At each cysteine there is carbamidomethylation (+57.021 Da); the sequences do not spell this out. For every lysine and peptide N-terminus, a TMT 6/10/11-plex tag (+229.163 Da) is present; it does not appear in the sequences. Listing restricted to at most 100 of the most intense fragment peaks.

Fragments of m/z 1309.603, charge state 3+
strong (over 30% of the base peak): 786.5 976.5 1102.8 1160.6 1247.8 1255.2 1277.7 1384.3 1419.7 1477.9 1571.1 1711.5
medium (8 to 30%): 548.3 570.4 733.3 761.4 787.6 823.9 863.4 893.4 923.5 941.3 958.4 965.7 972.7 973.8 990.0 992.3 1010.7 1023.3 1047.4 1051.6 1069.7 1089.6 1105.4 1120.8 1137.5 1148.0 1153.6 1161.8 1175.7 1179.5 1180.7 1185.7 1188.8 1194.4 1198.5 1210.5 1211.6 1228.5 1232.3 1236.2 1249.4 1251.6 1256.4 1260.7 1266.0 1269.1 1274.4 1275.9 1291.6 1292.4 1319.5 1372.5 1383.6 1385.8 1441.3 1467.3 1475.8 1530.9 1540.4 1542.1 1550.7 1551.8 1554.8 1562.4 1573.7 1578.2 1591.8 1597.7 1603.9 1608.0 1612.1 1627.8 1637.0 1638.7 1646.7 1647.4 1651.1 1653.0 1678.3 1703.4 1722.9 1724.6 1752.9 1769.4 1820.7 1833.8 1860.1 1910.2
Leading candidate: DNLTLWTSDM(ox)QGDGEEQN(deam)KEALQDVEDENQ
Probability correct: 0.45
Lower-ranked matches: DN(deam)LTLWTSDM(ox)QGDGEEQNKEALQDVEDENQ (prob. 0.25); DNLTLWTSDM(ox)QGDGEEQ(deam)NKEALQDVEDENQ (prob. 0.10); DNLTLWTSDM(ox)Q(deam)GDGEEQNKEALQDVEDENQ (prob. 0.05)
Organism: Mus musculus
Neutral mass: 3925.787 Da
Assigned peaks for the first candidate: 1571.1 = y25^2, 1247.8 = a9, 786.5 = b5, 1384.3 = y22^2 or b20^2, 1419.7 = b21^2, 1102.8 = y17^2, 1477.9 = y24^2, 1160.6 = y10 or b8, 976.5 = y8, 1275.9 = b9, 733.3 = y6, 1647.4 = b25^2, 1550.7 = b11, 1722.9 = b13, 1540.4 = b23^2, 1678.3 = y27^2, 972.7 = b6, 787.6 = b5+i, 1627.8 = y26^2, 1769.4 = b27^2, 1646.7 = y12, 1089.6 = y9, 1608.0 = b12, 1551.8 = b11+i

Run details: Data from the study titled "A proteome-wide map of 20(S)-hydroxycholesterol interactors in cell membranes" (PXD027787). Species: Mus musculus. A biotinylated, photoreactive chemoproteomics probe mimicking the osteogenic oxysterol 20(S)-hydroxycholesterol was used to map its protein interactors in membranes of living mouse fibroblasts. Probe pulldowns with competition by 20(S)-hydroxycholesterol and related sterols were quantified by TMT multiplexing or label-free analysis. Experimental condition: strain: NIH3T3; material: cell lysate; extract: biotinylated 20(S)-hydroxycholesterol probe pulldown; method: TMT10plex labelling, real-time search. Digestion enzyme: trypsin. Frag. method: CID. Fragment m/z values are accurate only to about 0.5.